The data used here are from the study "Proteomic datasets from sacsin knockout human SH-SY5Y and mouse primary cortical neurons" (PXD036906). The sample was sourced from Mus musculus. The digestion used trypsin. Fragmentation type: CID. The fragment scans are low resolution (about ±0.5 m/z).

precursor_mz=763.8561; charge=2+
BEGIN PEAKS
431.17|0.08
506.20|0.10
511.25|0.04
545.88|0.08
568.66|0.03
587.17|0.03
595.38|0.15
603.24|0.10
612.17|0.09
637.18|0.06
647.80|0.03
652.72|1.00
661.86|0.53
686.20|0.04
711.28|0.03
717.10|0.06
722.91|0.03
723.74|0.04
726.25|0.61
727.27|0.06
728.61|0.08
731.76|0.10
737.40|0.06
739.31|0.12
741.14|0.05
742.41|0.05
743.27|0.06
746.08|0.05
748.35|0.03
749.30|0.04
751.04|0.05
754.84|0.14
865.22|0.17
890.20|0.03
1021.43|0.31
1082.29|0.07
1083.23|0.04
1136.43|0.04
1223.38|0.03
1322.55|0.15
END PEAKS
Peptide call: [+229.1629]-DYEEVGVDSVEG (0.99)
Modifications: a TMT 6/10/11-plex tag on the N-terminus
Chemical formula: C62[13C]4H100N13[15N]O27
Intensity explained: 35%
Bond coverage: 6 of 11
Precursor neutral mass: 1525.698 Da
Residues the ladder does not order: D1-E3, E4-V5, G6-V7, E11-G12
Fragment matches:
BEGIN PEAKS
431.17|0.08 (unassigned)
506.20|0.10 (y5)
511.25|0.04 (unassigned)
545.88|0.08 (unassigned)
568.66|0.03 (unassigned)
587.17|0.03 (y6-H2O)
595.38|0.15 (unassigned)
603.24|0.10 (unassigned)
612.17|0.09 (unassigned)
637.18|0.06 (b3)
647.80|0.03 (unassigned)
652.72|1.00 (unassigned)
661.86|0.53 (y7)
686.20|0.04 (unassigned)
711.28|0.03 (unassigned)
717.10|0.06 (unassigned)
722.91|0.03 (unassigned)
723.74|0.04 (unassigned)
726.25|0.61 (unassigned)
727.27|0.06 (unassigned)
728.61|0.08 (unassigned)
731.76|0.10 (unassigned)
737.40|0.06 (unassigned)
739.31|0.12 (unassigned)
741.14|0.05 (unassigned)
742.41|0.05 (unassigned)
743.27|0.06 (y8-H2O)
746.08|0.05 (unassigned)
748.35|0.03 (b4-H2O)
749.30|0.04 (unassigned)
751.04|0.05 (unassigned)
754.84|0.14 (parent-H2O++)
865.22|0.17 (b5)
890.20|0.03 (y9)
1021.43|0.31 (b7)
1082.29|0.07 (unassigned)
1083.23|0.04 (unassigned)
1136.43|0.04 (b8)
1223.38|0.03 (b9)
1322.55|0.15 (b10)
END PEAKS